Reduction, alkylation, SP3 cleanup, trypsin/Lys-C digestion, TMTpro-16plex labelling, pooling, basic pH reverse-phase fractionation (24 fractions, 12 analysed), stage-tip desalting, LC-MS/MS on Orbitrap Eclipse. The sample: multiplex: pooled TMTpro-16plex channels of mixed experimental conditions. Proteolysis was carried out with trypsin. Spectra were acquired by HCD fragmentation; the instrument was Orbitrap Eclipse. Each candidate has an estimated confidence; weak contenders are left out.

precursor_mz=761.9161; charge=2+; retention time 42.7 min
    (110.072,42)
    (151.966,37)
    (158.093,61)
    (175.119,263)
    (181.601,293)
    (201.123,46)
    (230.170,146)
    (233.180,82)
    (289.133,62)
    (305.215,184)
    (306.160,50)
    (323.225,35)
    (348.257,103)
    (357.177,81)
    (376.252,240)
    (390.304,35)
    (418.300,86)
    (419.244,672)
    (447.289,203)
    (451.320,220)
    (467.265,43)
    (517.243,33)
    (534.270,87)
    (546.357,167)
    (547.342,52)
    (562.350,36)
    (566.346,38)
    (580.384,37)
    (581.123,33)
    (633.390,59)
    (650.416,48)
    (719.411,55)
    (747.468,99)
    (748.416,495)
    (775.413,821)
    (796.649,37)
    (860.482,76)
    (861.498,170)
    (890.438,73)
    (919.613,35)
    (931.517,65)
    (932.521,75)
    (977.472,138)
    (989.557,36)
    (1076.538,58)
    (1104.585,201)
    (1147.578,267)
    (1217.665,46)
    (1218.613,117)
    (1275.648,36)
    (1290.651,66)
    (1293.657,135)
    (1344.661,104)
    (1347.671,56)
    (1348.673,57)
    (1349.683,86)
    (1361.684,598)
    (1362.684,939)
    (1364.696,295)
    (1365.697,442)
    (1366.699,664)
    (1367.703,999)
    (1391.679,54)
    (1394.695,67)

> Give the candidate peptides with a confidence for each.
(+304.21)-AAVSDIQDLMR
Confidence: near certain
Not ruled out: none

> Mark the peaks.
775.413 y6; 419.244 y3; 748.416 b5; 1147.578 y10; 175.119 y1; 376.252 b1; 447.289 b2; 1104.585 b8; 305.215 tag ion; 861.498 b6; 546.357 b3; 977.472 y8; 348.257 a1; 534.270 y4; 357.177 internal DIQ; 890.438 y7; 289.133 y2-17; 158.093 y1-17; 633.390 b4; 1076.538 y9; 306.160 y2; 1217.665 b9; 989.557 b7; 517.243 y4-17

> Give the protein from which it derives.
26S proteasome non-ATPase regulatory subunit 9 (Psmd9, Q9CR00), residues 18 to 28.

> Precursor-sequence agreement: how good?
The calculated value is m/z 761.9146, and the resulting error is +2.0 ppm.